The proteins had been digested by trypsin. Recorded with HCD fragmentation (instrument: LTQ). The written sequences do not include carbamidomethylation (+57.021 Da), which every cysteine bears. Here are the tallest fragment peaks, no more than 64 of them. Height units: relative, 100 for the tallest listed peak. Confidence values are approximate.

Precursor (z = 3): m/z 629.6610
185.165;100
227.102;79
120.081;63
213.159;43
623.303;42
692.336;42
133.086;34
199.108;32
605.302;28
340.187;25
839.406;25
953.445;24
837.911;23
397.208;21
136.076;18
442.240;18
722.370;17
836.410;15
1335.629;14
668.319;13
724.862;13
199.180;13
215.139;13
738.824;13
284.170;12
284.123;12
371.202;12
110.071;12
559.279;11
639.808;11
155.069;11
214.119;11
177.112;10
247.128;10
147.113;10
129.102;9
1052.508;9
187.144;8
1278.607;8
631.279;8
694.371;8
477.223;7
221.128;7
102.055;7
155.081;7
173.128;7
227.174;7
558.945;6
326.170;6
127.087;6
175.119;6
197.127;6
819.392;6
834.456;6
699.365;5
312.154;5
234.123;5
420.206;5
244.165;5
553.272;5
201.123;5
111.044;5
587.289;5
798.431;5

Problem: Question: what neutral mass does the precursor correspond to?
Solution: 1885.961 Da; that is (m/z − 1.00728) times 3.

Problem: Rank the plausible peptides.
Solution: IVPELGPEVNFSYASHK
Estimated probability: 99%

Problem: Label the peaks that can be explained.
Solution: 102.06 [immonium E]; 110.07 [immonium H]; 120.08 [immonium F]; 127.09 [internal GP-CO]; 129.10 [y(1)-H2O]; 136.08 [immonium Y]; 147.11 [y(1)]; 155.08 [internal GP]; 185.17 [a(2)]; 197.13 [internal VP]; 199.11 [internal PE-CO]; 213.16 [b(2)]; 214.12 [internal VN]; 227.10 [internal PE]; 284.12 [internal GPE]; 284.17 [y(2)]; 326.17 [internal VPE]; 340.19 [internal PEL]; 371.20 [y(3)]; 397.21 [internal PELG]; 420.21 [y(7)++]; 442.24 [y(4)]; 477.22 [y(8)++]; 558.95 [y(15)+++]; 559.28 [y(15)+++ isotope]; 587.29 [y(5)-H2O]; 605.30 [y(5)]; 623.30 [internal PELGPE]; 639.81 [y(11)++]; 668.32 [y(12)++]; 692.34 [y(6)]; 724.86 [y(13)++]; 837.91 [y(15)++]; 839.41 [y(7)]; 953.45 [y(8)]; 1052.51 [y(9)]; 1278.61 [y(11)]; 1335.63 [y(12)]